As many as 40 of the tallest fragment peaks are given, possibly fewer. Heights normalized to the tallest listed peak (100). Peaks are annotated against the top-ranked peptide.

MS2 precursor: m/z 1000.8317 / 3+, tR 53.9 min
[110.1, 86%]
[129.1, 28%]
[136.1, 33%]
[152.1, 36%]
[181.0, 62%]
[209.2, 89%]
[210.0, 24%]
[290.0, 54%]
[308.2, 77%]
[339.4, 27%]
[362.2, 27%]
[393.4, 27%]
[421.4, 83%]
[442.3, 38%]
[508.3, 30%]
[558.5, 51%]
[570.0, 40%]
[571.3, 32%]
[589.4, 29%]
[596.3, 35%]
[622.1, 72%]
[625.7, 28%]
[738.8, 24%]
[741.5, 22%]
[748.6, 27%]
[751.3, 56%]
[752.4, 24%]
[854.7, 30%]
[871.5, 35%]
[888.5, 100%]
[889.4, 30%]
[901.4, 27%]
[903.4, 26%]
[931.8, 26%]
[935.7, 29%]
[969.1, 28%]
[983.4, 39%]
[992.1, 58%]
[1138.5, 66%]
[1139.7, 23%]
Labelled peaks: 110.1 imm(H), 129.1 y1-H2O, 136.1 imm(Y), 181.0 a2, 209.2 b2, 308.2 b3, 393.4 a4, 421.4 b4, 508.3 b9++, 558.5 b5, 570.0 y10++, 589.4 y5-H2O, 738.8 y13++, 751.3 y7, 752.4 y7 M+1, 888.5 y8, 889.4 y8 M+1, 901.4 b8, 903.4 b25+++, 931.8 y25+++ or b17++, 1138.5 y10, 1139.7 y10 M+1
Candidates, best first:
1) HAVIHNQTNGSTYTPLQHIHSGQGQFK 90%
Modifications: none | Molecular formula: C131H198N42O40 | Monoisotopic mass: 2999.4750 Da | Error: -0.6 ppm | Matched intensity: 62% | Backbone bonds with an ion: 11 of 26

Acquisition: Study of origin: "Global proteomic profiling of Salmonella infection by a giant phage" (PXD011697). Derived from Salmonella phage SPN3US. Experimental condition: material: cells; medium: M9CA medium with glucose. Proteolysis: trypsin. Spectra were acquired on Orbitrap Fusion Lumos. The fragment scans are low resolution (about ±0.5 m/z).